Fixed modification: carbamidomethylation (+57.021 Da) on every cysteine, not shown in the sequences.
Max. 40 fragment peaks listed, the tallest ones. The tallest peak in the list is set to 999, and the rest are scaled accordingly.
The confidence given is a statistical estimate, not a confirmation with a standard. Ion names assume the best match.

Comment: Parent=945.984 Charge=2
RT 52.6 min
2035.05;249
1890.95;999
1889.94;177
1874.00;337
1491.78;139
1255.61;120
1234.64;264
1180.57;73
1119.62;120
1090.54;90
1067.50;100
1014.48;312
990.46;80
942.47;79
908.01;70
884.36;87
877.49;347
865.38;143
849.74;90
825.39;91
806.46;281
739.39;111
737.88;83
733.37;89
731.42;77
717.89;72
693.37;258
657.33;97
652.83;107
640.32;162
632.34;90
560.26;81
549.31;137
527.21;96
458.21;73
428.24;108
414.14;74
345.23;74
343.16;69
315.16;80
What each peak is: 877.49 y9 | 1014.48 b9 | 806.46 y8 | 1234.64 y12 | 693.37 y7 | 549.31 y5 | 1119.62 y11 | 1255.61 b12 | 1067.50 b10-H2O | 657.33 b6 | 527.21 b5-NH3 | 884.36 b8-NH3 | 315.16 b3 | 345.23 y3 | 1180.57 b11-H2O | 343.16 internal-LND
ID: NSLNDLDEIALGSGFGLR
ID confidence: firm, 99%
PTMs: none; Molecular formula: C81H131N23O29; Theoretical neutral mass: 1889.9483 Da; Intensity explained: 41%; Bond coverage: 9 of 17; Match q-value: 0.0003; Protein match: Surface antigen (D15) (Fjoh_1464, A5FJW8); Location: 788-805; Taxon: Flavobacterium johnsoniae; Order not fixed by the main ion series: N1-L3, N4-L6, E8-I9, G14-F15, G16-R18

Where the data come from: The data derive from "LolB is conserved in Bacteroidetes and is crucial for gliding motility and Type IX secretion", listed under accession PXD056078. The biological material was derived from Flavobacterium johnsoniae. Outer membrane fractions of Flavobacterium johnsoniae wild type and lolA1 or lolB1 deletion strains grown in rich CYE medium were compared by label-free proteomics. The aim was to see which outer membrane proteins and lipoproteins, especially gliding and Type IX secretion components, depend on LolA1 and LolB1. Digestion enzyme: trypsin. Instrument = timsTOF Pro.